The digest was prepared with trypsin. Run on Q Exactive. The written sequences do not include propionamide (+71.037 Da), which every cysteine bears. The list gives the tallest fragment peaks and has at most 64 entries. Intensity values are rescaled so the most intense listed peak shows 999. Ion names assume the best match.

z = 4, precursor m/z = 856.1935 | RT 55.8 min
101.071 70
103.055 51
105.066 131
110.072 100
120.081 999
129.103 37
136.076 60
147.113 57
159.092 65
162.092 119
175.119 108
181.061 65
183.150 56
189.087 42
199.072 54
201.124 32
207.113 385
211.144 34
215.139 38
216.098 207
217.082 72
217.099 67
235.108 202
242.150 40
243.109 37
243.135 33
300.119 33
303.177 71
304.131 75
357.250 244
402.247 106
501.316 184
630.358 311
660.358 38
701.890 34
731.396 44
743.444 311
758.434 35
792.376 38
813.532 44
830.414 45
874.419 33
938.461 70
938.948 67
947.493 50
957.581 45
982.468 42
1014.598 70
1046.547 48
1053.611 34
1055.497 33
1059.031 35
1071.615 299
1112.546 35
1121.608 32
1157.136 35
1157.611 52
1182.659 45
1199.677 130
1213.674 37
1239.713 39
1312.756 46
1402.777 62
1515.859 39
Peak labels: [(175.119, "y1"), (303.177, "y2"), (402.247, "y3"), (501.316, "y4"), (630.358, "y5"), (743.444, "y6"), (957.581, "y8"), (1014.598, "y9"), (1071.615, "y10"), (1199.677, "y11"), (1312.756, "y12"), (1121.608, "y19++"), (1157.136, "y20++"), (1213.674, "y21++"), (235.108, "b2"), (1055.497, "b18++"), (1053.611, "y10-H2O"), (1182.659, "y11-NH3"), (217.099, "b2-H2O"), (304.131, "b3-H2O"), (982.468, "b17-H2O++"), (207.113, "a2"), (189.087, "int(SE-CO)"), (199.072, "int(SE-H2O)"), (215.139, "int(TL)"), (216.098, "int(GGT)"), (217.082, "int(SE)"), (242.150, "int(QL)"), (243.109, "int(QGG)"), (243.135, "int(LE)"), (101.071, "imm(Q)"), (110.072, "imm(H)"), (120.081, "imm(F)"), (159.092, "imm(W)")]
Likeliest peptide: FSSETDTEVIAHLVHWEQLQGGTLLEVVQR (0.99)
PTMs: none; Formula: C152H237N41O49; Matched intensity: 72%; Neutral mass: 3420.745 Da; Stretches of unproven order: F1-S2, S3-V9, H12-Q18, T23-L24